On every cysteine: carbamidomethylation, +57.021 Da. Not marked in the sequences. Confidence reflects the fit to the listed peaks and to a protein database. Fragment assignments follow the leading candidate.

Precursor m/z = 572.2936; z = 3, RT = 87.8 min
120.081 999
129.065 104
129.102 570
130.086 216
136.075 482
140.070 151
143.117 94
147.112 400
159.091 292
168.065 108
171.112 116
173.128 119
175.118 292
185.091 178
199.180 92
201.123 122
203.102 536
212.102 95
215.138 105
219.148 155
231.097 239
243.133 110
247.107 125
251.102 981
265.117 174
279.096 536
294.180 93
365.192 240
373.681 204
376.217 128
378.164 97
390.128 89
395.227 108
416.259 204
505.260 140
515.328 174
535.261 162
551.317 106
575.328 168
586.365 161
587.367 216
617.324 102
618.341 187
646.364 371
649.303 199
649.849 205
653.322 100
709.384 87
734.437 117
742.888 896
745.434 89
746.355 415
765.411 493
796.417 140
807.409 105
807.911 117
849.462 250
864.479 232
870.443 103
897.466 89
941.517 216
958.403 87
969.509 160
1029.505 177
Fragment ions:
175.118 → y1 +R
535.261 → y4 +SSW
649.303 → y5 +N
746.355 → y6 +P
373.681 → y6²⁺
1029.505 → y9 +PSV
649.849 → y11²⁺ +LR
742.888 → y12²⁺ +W
807.409 → y13²⁺ +E
231.097 → b2 +TE
870.443 → b7
969.509 → b8 +V
203.102 → a2
941.517 → a8
159.091 → imm. W
807.911 → y13²⁺ 13C
ID: TEWLRPSVPNSSWR
Probability correct: 0.99
Calculated mass: 1713.8587 Da
Share of listed intensity explained: 30%
Bonds covered: 9 of 13
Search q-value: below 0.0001
Protein's organism: Sparus aurata
Likely co-fragmented peptide: HNIPIAVATSSAGVTFK [z=3] - y1 147.112, y2 294.180, b3 365.192, y3 395.227, y5 551.317, b5 575.328, b6 646.364, y7 709.384, b7 745.434, y8 796.417, y9 897.466

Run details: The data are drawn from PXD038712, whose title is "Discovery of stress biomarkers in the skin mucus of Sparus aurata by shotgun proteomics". Sampled organism(s): Sparus aurata. Conditions of this sample: material: skin mucus; treatment: hypoxia. Enzymatic digestion was performed using trypsin. Instrument of acquisition: Q Exactive.